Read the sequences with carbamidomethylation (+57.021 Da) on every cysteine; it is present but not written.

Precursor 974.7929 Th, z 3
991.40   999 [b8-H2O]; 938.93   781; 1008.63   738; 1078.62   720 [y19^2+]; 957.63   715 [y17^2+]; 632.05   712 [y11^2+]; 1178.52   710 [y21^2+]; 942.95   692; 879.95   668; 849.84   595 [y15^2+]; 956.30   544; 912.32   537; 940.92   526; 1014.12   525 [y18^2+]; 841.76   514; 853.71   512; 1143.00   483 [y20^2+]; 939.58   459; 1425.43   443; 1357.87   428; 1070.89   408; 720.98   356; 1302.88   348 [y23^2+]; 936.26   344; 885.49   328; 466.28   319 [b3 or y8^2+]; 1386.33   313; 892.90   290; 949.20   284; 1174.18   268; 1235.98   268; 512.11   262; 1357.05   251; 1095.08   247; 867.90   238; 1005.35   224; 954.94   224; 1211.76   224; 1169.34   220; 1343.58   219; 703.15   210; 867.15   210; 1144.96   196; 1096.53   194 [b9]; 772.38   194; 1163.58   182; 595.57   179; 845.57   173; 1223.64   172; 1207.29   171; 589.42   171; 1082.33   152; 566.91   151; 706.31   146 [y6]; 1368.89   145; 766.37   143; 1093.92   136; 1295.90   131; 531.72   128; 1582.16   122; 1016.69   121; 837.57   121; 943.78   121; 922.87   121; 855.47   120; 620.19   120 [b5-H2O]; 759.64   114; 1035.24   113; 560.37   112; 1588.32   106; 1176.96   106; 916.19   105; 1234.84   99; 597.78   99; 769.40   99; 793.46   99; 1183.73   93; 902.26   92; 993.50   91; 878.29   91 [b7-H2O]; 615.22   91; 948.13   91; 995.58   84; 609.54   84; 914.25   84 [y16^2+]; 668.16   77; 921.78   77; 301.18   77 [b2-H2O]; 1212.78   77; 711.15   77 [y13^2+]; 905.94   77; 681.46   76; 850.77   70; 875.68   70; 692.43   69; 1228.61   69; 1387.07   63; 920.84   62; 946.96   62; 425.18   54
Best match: (ac)-M(ox)EFTAEQ(deam)LSQYN(deam)GTDESKPIYVAIK
Confidence: 80%
Also possible: (ac)-M(ox)EFTAEQLSQ(deam)YN(deam)GTDESKPIYVAIK, probability 15%
The fragments leave the site open.
Measured neutral mass: 2921.357 Da

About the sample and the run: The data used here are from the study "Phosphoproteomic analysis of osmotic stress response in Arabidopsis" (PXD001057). Sample source (organism): Arabidopsis thaliana. Data were collected on LTQ Orbitrap. Low-resolution MS/MS; allow 0.5 m/z on fragment masses.